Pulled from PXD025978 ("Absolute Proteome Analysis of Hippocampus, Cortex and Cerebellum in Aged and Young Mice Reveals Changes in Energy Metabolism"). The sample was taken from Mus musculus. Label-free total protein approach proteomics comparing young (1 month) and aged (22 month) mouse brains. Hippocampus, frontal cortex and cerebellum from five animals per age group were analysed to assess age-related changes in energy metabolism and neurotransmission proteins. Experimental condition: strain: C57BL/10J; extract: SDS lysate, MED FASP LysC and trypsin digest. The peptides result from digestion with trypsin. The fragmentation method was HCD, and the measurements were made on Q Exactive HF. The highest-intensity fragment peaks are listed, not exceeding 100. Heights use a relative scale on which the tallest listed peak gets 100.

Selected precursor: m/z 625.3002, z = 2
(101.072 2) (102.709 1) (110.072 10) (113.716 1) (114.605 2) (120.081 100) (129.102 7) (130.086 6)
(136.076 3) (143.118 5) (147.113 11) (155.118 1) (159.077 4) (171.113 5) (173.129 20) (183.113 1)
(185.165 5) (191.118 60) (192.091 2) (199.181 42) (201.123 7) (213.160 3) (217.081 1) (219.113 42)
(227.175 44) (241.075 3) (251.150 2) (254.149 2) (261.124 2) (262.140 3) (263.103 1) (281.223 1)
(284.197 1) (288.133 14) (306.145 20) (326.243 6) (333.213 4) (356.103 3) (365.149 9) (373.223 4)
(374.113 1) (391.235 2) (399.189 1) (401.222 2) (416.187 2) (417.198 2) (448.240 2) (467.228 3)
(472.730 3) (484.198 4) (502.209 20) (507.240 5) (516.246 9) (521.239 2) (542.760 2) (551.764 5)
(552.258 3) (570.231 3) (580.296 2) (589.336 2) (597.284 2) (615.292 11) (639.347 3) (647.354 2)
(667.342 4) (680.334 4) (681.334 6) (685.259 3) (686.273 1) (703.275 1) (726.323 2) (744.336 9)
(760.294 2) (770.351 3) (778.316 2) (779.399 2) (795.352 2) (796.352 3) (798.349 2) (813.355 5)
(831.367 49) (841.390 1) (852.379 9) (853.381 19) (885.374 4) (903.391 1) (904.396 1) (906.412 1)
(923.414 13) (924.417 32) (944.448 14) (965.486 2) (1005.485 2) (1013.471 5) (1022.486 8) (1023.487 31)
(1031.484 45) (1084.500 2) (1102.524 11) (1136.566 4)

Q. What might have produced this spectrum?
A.
* FASLSELHCDK: 99%

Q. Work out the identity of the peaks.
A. 110.072 = imm H, 120.081 = imm F, 129.102 = y1-H2O, 130.086 = y1-NH3, 147.113 = y1, 159.077 = int(AS), 173.129 = int(SL-CO), 183.113 = int(SL-H2O), 191.118 = a2, 201.123 = int(SL), 217.081 = int(SE), 219.113 = b2, 241.075 = int(HC), 251.150 = int(LH), 262.140 = y2, 288.133 = b3-H2O, 306.145 = b3, 356.103 = int(HCD), 365.149 = y3, 401.222 = b4-H2O, 416.187 = y7++, 417.198 = int(SLSE), 467.228 = int(SELH), 472.730 = y8++, 484.198 = y4-H2O, 502.209 = y4, 507.240 = y9-H2O++, 516.246 = y9++, 542.760 = y10-H2O++, 551.764 = y10++, 597.284 = y5-H2O, 615.292 = y5, 726.323 = y6-H2O, 744.336 = y6, 813.355 = y7-H2O, 831.367 = y7, 944.448 = y8, 1013.471 = y9-H2O, 1031.484 = y9, 1084.500 = y10-H2O, 1102.524 = y10

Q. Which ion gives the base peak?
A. The ion observed at m/z 120.081 is imm F. It represents the immonium ion of phenylalanine.

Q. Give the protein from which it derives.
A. Hemoglobin subunit beta-2 (Hbb-b2, P02089), residues 86 to 96 (other genes whose proteins hold it: 6).

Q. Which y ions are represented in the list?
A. y1, y2, y3, y4, y5, y6, y7, y8, y9 and y10.